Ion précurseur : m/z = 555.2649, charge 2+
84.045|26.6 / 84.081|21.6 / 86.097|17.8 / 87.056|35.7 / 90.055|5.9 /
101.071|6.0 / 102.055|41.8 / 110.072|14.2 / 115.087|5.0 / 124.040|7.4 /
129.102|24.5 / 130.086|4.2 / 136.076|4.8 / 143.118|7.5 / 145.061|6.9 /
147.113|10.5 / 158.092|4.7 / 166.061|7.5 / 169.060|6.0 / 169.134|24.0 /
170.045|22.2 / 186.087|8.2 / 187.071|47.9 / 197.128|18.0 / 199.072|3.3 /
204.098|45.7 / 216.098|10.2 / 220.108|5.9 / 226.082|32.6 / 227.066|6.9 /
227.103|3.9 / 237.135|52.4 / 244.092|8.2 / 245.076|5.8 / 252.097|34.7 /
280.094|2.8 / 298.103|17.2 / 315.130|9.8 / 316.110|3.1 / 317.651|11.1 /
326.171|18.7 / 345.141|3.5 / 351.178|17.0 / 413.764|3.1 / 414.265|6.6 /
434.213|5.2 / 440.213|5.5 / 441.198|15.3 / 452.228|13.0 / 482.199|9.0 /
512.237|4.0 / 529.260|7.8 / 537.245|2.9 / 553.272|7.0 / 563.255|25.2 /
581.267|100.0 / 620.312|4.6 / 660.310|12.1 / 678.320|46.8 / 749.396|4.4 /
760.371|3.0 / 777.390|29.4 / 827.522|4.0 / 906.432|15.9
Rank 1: VHNTEPVENA
Certainty: very strong, 99%
Modified residues: none
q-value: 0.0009
Protein match: Nucleobindin-2 (Nucb2, P81117)
Observed mass: 1108.515 Da
Peptide ends: one end was not made by the enzyme
Ion assignments:
90.055	y1+
204.098	y2+
529.260	y5+
237.135	b2+
351.178	b3+
452.228	b4+
581.267	b5+
678.320	b6+
777.390	b7+
906.432	b8+
186.087	y2-H2O+
187.071	y2-NH3+
315.130	y3-H2O+
316.110	y3-NH3+
512.237	y5-NH3+
434.213	b4-H2O+
563.255	b5-H2O+
660.310	b6-H2O+
553.272	a5+
749.396	a7+
169.134	int PV-CO
197.128	int PV
216.098	int NT
226.082	int EN-H2O
227.103	int EP
244.092	int EN
326.171	int EPV
345.141	int NTE
440.213	int PVEN
482.199	int HNTE
84.045	immonium E-H2O
87.056	immonium N
102.055	immonium E
110.072	immonium H

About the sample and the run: Origin (species): Mus musculus. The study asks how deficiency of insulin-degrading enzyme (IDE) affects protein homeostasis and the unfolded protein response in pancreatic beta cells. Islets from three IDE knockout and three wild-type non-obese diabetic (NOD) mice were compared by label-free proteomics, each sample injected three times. Sample details: strain: NOD; material: pancreatic islets. The digesting enzyme was trypsin. Instrument of acquisition: timsTOF. Fragment m/z values are singly charged equivalents where a charge could be assigned, and as recorded otherwise.